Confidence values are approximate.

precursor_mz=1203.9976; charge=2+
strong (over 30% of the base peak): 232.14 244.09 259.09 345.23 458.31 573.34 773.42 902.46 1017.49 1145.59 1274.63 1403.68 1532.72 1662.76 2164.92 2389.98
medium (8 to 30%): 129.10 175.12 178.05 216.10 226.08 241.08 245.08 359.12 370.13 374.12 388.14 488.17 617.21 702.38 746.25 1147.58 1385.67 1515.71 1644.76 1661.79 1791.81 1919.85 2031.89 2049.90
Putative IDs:
* NEDEEEEEEEKDEAEDLLGR | 0.99
Theoretical neutral mass: 2405.9830 Da
Mass error: -1.0 ppm
Matched intensity: 80%
Bonds covered: 18 of 19
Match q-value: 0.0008
Protein: FACT complex subunit SPT16 (SUPT16H, Q9Y5B9)
Organism: Homo sapiens
Observed mass: 2405.981 Da
Order not fixed by the main ion series: N1-E2
Assignments: [(175.12, "y(1)"), (232.14, "y(2)"), (345.23, "y(3)"), (458.31, "y(4)"), (573.34, "y(5)"), (702.38, "y(6)"), (773.42, "y(7)"), (902.46, "y(8)"), (1017.49, "y(9)"), (1145.59, "y(10)"), (1274.63, "y(11)"), (1403.68, "y(12)"), (1532.72, "y(13)"), (1919.85, "y(16)"), (244.09, "b(2)"), (359.12, "b(3)"), (488.17, "b(4)"), (617.21, "b(5)"), (746.25, "b(6)"), (1385.67, "y(12)-H2O"), (226.08, "b(2)-H2O"), (216.10, "a(2)"), (241.08, "int(EE-H2O)"), (245.08, "int(ED)"), (259.09, "int(EE)"), (370.13, "int(EEE-H2O)"), (374.12, "int(EDE)"), (388.14, "int(EEE)")]

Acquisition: Sampled organism(s): Homo sapiens. Sample details: strain: Jurkat clone E6-1; material: cells; medium: RPMI-1640 with 10% FBS. Protein cleavage by trypsin. The measurements were made on Q Exactive. Fragments with a clear isotope pattern were recalculated as singly charged ions.